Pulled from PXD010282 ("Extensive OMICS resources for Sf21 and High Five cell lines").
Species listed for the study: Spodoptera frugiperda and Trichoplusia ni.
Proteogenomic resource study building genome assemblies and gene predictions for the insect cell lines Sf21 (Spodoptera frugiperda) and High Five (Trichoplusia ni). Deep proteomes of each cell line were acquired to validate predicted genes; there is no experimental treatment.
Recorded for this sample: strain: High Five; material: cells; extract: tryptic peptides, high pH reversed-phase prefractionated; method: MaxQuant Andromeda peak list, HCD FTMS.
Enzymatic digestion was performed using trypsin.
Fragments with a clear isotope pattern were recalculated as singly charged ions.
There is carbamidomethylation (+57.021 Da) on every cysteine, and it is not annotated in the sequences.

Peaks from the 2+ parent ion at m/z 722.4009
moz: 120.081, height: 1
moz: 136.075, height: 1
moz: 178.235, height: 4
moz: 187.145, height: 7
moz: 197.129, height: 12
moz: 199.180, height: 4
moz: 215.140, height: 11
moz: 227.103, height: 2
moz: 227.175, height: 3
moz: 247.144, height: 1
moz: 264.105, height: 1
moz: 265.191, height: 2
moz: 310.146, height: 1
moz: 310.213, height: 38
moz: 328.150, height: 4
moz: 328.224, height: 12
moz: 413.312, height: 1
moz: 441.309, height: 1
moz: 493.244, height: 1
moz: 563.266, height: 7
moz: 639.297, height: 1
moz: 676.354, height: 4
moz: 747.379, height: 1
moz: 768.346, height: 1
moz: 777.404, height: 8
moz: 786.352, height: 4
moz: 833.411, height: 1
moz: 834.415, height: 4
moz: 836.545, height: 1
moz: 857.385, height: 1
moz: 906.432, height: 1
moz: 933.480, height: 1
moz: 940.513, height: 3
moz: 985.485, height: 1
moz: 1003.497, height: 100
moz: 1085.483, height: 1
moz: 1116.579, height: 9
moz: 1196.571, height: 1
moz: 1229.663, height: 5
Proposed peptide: ITLLPETISEEAK - 99%
Mods: none | Precursor error: +0.3 ppm | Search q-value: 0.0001 | From protein: Uncharacterized protein LOC113494928 isoform X1 (LOC113494928, A0A7E5VLU0)
Peak annotations:
mz,ion
563.266,y(5)
676.354,y(6)
777.404,y(7)
1003.497,y(9)
1116.579,y(10)
1229.663,y(11)
215.140,b(2)
328.224,b(3)
441.309,b(4)
985.485,y(9)-H2O
493.244,y(9)-H2O^2
197.129,b(2)-H2O
310.213,b(3)-H2O
187.145,a(2)
413.312,a(4)
199.180,internal-LL-CO
227.103,internal-PE
227.175,internal-LL
328.150,internal-PET